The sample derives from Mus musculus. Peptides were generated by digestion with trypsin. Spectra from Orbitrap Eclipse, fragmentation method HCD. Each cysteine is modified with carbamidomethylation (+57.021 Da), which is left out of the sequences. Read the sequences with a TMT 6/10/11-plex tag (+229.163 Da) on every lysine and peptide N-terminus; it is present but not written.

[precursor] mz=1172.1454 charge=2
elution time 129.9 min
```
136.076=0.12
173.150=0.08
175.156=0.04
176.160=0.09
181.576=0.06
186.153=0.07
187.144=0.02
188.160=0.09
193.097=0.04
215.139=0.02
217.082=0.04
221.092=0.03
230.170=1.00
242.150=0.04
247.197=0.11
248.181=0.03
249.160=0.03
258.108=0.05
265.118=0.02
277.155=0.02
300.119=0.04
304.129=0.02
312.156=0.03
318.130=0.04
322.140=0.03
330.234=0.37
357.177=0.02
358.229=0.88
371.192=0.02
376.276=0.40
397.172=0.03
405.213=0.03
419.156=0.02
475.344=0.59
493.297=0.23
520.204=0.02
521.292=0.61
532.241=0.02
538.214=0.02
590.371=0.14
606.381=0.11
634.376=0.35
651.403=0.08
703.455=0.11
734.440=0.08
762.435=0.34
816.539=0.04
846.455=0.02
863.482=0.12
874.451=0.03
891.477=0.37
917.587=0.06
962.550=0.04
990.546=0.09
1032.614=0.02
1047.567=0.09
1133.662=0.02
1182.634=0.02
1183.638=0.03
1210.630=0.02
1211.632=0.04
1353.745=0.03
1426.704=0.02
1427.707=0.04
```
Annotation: [(376.28, "y1 +K"), (475.34, "y2 +V"), (590.37, "y3 +D"), (703.46, "y4 +L"), (816.54, "y5 +I"), (917.59, "y6 +T"), (1032.61, "y7 +D"), (1133.66, "y8 +T"), (1353.75, "y10 +GY"), (358.23, "b1 +Q"), (521.29, "b2 +Y"), (634.38, "b3 +L"), (762.44, "b4 +Q"), (891.48, "b5 +E"), (990.55, "b6 +V"), (1047.57, "b7 +G"), (1210.63, "b8 +Y"), (1426.70, "b10 +TD"), (846.46, "y13-18^2"), (874.45, "b5-17"), (330.23, "a1"), (493.30, "a2"), (606.38, "a3"), (734.44, "a4"), (863.48, "a5"), (962.55, "a6"), (1182.63, "a8"), (187.14, "int. TI-28"), (193.10, "int. GY-28"), (215.14, "int. TI"), (217.08, "int. TD"), (221.09, "int. GY"), (242.15, "int. LQ"), (249.16, "int. YL-28"), (258.11, "int. QE"), (265.12, "int. YT"), (277.16, "int. YL"), (300.12, "int. TDT-18"), (304.13, "int. GYT-18"), (318.13, "int. TDT"), (322.14, "int. GYT"), (357.18, "int. QEV"), (371.19, "int. LQE"), (405.21, "int. YLQ"), (136.08, "imm. Y"), (230.17, "whole tag"), (1183.64, "a8 13C")]
Rank 1: QYLQEVGYTDTILDVK, probability 0.99
Modifications: only the fixed ones | Molecular formula: C101[13C]8H173N21[15N]2O33 | Calculated monoisotopic mass: 2342.2775 Da | Precursor mass error: -0.5 ppm | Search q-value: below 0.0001 | Protein match: Striatin (Strn, O55106) | Position in protein: 164-179 | Stretches of unproven order: none